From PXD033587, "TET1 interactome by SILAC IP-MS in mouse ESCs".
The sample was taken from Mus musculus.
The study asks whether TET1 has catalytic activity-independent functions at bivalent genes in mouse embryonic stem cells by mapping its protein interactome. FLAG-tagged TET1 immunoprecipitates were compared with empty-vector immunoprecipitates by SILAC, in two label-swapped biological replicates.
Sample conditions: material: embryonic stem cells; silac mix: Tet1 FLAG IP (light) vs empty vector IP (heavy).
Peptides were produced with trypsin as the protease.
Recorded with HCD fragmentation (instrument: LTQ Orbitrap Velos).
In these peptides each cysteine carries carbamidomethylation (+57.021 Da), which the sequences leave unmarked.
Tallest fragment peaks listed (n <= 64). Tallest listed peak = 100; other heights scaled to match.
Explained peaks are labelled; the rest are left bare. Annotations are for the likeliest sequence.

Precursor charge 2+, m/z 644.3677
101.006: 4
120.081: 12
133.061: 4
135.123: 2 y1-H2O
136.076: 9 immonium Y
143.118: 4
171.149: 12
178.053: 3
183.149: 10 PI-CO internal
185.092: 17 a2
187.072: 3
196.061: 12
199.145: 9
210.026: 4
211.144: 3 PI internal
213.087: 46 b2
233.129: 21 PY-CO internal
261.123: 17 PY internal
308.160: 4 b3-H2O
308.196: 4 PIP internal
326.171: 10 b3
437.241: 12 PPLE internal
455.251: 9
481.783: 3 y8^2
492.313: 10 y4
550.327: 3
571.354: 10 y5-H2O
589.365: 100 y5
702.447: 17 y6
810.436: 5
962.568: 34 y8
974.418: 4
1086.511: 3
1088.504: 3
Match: DPIPYLPPLEK[Label:13C(6)] 99%
PTMs: a heavy SILAC label on K11
Molecular formula: C56[13C]6H96N12O17
Mass error: -0.7 ppm
Share of listed intensity explained: 78%
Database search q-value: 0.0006
Neutral mass: 1286.721 Da
Residues whose order the peaks leave open: D1-P2, P4-Y5, P8-K11